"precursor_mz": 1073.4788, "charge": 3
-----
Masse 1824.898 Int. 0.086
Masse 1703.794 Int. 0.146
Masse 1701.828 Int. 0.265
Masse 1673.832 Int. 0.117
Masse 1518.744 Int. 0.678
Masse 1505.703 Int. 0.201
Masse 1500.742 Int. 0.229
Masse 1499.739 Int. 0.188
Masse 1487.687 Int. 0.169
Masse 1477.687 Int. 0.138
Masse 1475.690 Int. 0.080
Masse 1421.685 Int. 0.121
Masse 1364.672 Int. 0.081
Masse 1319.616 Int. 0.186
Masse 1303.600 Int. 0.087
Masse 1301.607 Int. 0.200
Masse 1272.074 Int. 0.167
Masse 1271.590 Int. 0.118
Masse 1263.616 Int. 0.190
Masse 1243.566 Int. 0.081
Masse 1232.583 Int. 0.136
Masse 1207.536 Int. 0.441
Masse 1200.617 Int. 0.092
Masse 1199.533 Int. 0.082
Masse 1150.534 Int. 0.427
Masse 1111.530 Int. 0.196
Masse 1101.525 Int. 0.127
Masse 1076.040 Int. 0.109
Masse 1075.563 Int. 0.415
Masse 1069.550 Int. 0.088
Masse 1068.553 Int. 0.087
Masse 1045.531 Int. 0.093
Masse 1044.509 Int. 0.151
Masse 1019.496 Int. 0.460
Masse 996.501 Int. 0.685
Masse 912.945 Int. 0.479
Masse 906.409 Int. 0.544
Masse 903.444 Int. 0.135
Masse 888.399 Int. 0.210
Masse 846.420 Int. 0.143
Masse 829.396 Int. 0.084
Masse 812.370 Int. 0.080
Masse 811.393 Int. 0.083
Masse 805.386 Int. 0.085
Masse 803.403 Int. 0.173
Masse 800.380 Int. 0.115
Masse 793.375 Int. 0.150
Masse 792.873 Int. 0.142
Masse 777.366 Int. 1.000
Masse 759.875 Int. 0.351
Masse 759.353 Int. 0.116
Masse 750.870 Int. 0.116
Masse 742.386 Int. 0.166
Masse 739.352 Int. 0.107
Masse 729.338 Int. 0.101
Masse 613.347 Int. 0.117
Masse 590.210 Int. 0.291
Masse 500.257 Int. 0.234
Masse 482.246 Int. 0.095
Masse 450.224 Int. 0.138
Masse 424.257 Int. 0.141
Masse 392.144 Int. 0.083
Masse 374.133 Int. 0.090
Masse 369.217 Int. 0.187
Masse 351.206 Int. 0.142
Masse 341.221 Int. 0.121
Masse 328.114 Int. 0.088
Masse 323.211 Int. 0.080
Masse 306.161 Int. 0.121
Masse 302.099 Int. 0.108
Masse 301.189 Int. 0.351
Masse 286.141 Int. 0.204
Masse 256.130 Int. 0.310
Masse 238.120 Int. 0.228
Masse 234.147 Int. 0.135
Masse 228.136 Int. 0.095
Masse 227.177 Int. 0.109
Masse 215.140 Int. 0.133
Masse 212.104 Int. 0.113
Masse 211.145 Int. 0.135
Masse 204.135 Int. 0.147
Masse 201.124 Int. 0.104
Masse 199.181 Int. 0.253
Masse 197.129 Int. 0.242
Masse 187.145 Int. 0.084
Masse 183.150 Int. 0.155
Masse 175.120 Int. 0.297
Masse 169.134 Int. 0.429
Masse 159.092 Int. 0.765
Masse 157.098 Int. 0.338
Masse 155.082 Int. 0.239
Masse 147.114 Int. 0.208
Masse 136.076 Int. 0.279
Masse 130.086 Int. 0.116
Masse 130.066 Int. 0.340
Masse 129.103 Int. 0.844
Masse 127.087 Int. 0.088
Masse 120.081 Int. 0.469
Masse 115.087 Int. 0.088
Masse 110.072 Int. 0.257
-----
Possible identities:
* GVEFDEGAPDDFDPNNPYKDPVAFFEMR (90%)
Chemical formula: C145H200N34O48S
Calculated mass: 3217.3975 Da
Mass error: +5.3 ppm
Share of listed intensity explained: 25%
Bond coverage: 11 of 27
Residues the ladder does not order: G1-V2, F4-D13, P14-N16, P17-K19, F24-E26
Ion assignments: y1 +R at 175.12, y2 +M at 306.16, y5 +FFE at 729.34, y6 +A at 800.38, y7²⁺ +V at 450.22, y8 +P at 996.50, y9 +D at 1111.53, y12 +PYK at 1499.74, y15 +PNN at 1824.90, y15²⁺ at 912.95, b2 +GV at 157.10, b3 +E at 286.14, a2 at 129.10, DEG internal at 302.10, PDD internal at 328.11, PDDFD internal at 590.21, imm F at 120.08, imm Y at 136.08, y12 iso1 at 1500.74
Probable second peptide in the scan: LIDYGFHGPTMSWPVPGTLMIEPTESESK, charge 3, m/z 1073.85; its peaks: y1 at 147.11, b2 at 227.18, y2 at 234.15, y7 at 777.37, b7 at 846.42, b8 at 903.44, y8 at 906.41, y9 at 1019.50, y10 at 1150.53, b11 at 1232.58, y11 at 1263.62, b12 at 1319.62, y12 at 1364.67, y13 at 1421.69, b13 at 1505.70, y14 at 1518.74, b15 at 1701.83

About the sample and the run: The digest was prepared with trypsin. The technique used to fragment the peptides was HCD.